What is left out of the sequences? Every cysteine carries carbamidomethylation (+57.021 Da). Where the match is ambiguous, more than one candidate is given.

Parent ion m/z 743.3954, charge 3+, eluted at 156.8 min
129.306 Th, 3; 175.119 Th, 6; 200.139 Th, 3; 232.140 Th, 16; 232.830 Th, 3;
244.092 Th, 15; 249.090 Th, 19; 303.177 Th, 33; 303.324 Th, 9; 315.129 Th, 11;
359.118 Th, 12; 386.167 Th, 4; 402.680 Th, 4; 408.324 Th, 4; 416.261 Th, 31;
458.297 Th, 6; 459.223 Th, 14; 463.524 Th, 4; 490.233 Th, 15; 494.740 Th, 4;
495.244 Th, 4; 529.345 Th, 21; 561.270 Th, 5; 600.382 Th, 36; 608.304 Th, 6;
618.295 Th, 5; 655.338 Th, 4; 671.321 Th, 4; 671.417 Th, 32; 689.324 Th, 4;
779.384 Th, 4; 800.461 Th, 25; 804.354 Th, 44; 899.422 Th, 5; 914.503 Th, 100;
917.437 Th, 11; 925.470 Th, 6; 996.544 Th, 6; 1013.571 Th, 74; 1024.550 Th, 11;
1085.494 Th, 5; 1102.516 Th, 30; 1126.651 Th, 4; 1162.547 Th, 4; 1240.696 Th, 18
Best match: M(+15.99)TAGLAGADLANIVNEAALLAGR [99%]
PTMs: oxidation on M1
Theoretical neutral mass: 2227.1631 Da
Precursor mass error: +0.6 ppm
Share of listed intensity explained: 85%
Precursor neutral mass: 2227.164 Da
Annotation:
ion	m/z
y1	175.119
y2	232.140
int NE	244.092
b2	249.090
y3	303.177
int NEA	315.129
int NEAA	386.167
y4	416.261
b5	490.233
y5	529.345
b6	561.270
y6	600.382
b7	618.295
b8-H2O	671.321
y7	671.417
b8	689.324
y8	800.461
b9	804.354
b10-H2O	899.422
y9	914.503
b10	917.437
y10-NH3	996.544
y10	1013.571
b12-NH3	1085.494
b12	1102.516
y11	1126.651
y12	1240.696

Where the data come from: This sample is of Nautilia sp. PV-1 origin. The sample: strain: PV-1; material: cells; genome: NZ_CP026530. Protease: trypsin. Measured on Q Exactive HF.